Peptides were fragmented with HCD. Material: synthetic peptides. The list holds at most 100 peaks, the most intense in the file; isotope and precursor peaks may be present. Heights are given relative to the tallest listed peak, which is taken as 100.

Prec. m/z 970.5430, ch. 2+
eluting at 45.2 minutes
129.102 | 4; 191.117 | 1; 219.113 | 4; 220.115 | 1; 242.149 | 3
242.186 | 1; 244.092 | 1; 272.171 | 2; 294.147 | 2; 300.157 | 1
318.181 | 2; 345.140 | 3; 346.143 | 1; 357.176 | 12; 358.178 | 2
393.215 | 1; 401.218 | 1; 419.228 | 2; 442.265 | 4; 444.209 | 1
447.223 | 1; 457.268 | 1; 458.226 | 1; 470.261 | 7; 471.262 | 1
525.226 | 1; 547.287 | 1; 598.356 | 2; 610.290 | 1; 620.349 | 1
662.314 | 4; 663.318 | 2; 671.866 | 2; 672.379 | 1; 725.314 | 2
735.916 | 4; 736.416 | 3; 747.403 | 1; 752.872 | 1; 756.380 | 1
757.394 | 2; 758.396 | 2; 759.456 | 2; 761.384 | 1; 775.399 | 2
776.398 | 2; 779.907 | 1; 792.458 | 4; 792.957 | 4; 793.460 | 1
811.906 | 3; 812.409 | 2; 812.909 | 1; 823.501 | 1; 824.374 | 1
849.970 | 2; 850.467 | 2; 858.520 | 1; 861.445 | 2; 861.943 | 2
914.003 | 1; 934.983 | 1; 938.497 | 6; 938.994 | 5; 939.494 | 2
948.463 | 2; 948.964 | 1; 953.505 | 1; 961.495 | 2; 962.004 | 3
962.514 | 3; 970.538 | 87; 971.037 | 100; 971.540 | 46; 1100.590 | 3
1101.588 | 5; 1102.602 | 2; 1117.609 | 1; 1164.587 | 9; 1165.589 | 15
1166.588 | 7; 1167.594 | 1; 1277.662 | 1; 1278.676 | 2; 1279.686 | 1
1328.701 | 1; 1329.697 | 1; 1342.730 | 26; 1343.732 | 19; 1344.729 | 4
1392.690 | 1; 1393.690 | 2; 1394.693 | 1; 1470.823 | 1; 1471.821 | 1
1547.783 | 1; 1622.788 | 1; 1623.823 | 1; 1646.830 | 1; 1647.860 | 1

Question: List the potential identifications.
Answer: IQDLKPQC(+57.02)VVFLNIPR
Confidence in the match: 0.99
Lower-ranked matches: none

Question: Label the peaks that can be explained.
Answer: {"272.171": "y2", "759.456": "y6", "858.520": "y7", "1117.609": "y9", "1342.730": "y11", "671.866": "y11++", "1470.823": "y12", "735.916": "y12++", "792.458": "y13++", "849.970": "y14++", "914.003": "y15++", "242.149": "b2", "357.176": "b3", "470.261": "b4", "598.356": "b5", "1328.701": "b11", "1100.590": "y9-NH3", "442.265": "a4", "970.538": "precursor++", "242.186": "int. LK", "244.092": "int. QD", "358.178": "b3 13C", "471.262": "b4 13C", "736.416": "y12++ 13C", "792.957": "y13++ 13C", "793.460": "y13++ 13C2", "850.467": "y14++ 13C", "971.037": "precursor++ 13C", "971.540": "precursor++ 13C2", "1329.697": "b11 13C", "1343.732": "y11 13C", "1344.729": "y11 13C2", "1471.821": "y12 13C"}

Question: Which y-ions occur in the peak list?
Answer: y2, y6, y7, y9, y11, y12, y13, y14 and y15.

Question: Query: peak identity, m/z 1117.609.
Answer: m/z 1117.609 is y9: the last 9 residues (CVVFLNIPR), charge 1+.

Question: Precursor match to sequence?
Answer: Expected m/z 970.5429; deviation +0.1 ppm.